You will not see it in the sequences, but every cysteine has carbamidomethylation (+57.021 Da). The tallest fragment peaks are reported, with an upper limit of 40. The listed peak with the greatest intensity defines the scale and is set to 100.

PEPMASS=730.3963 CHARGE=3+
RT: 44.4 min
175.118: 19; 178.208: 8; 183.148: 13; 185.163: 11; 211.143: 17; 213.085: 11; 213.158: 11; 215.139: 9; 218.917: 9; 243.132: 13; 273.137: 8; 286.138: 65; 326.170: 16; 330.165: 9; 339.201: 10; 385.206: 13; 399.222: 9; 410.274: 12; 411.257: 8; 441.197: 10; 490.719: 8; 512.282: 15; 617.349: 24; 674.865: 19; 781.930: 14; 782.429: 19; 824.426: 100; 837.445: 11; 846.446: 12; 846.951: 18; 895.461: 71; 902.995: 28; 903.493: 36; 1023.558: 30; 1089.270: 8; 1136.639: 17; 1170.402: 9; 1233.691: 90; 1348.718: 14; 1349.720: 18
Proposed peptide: GDLVLETIDPLKAPYFLER
Probability: 99%
Calculated monoisotopic mass: 2188.1780 Da; Error: -5.0 ppm; Explained intensity: 90%; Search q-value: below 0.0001; Organism: Flavobacterium johnsoniae; Observed mass: 2188.167 Da; Order not fixed by the main ion series: G1-L3, T7-I8, P14-E18
Peak assignments:
ion	m/z
y1	175.118
internal PL-CO	183.148
internal LV-CO	185.163
internal PL	211.143
internal DP	213.085
internal LV	213.158
internal TI	215.139
internal LE	243.132
b3	286.138
internal IDP	326.170
internal TID	330.165
b4	385.206
internal PLKA	410.274
y8(2+)	512.282
y10(2+)	617.349
y11(2+)	674.865
y13(2+)	781.930
y13(2+) isotope	782.429
y6	824.426
y14-H2O(2+)	837.445
y14(2+)	846.446
y14(2+) isotope	846.951
y7	895.461
y15(2+)	902.995
y15(2+) isotope	903.493
y8	1023.558
y9	1136.639
y10	1233.691
y11	1348.718
y11 isotope	1349.720

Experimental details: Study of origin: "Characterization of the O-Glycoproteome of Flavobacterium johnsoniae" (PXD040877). Sampled organism(s): Flavobacterium johnsoniae UW101. Recorded for this sample: strain: UW101; material: soluble fraction; extract: SDS-PAGE gel bands, trypsin digest. Proteins were digested with trypsin. Which instrument? Orbitrap Fusion Lumos.